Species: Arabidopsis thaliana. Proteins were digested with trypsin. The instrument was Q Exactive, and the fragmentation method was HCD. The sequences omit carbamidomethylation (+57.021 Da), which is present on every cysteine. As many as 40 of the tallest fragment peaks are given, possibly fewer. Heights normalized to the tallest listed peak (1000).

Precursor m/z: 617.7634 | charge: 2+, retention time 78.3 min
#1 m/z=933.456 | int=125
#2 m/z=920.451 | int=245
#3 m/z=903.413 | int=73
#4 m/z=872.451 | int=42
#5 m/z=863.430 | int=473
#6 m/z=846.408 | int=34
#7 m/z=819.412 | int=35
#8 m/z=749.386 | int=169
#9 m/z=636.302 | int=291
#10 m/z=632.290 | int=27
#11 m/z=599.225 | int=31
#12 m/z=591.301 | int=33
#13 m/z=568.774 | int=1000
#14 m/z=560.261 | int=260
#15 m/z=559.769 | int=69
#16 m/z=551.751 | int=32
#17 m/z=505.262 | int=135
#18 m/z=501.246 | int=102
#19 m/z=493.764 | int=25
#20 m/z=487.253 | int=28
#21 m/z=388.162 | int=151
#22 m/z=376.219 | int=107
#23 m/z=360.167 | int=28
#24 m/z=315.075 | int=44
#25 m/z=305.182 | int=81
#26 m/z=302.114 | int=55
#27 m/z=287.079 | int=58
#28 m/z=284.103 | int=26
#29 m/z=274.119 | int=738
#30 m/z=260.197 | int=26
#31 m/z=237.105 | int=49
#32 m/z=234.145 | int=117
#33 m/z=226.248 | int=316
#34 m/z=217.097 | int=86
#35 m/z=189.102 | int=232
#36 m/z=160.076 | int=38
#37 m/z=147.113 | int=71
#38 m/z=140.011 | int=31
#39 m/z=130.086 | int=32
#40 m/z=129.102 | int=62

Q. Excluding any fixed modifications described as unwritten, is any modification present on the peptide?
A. Yes, list phosphorylation on S1.

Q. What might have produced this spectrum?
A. S[Phospho]FGNLMEAASK
Confidence in the match: confident

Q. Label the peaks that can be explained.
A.
y1	147.113
y2	234.145
y3	305.182
y4	376.219
y5	505.262
y6	636.302
y7	749.386
y8	863.430
y9	920.451
b2	315.075
b5	599.225
y1-H2O	129.102
y1-NH3	130.086
y5-H2O	487.253
y8-NH3	846.408
b2-H3PO4	217.097
b3-H3PO4	274.119
b4-H3PO4	388.162
b5-H3PO4	501.246
b6-H3PO4	632.290
a1	140.011
a2	287.079
precursor-H3PO4^2	568.774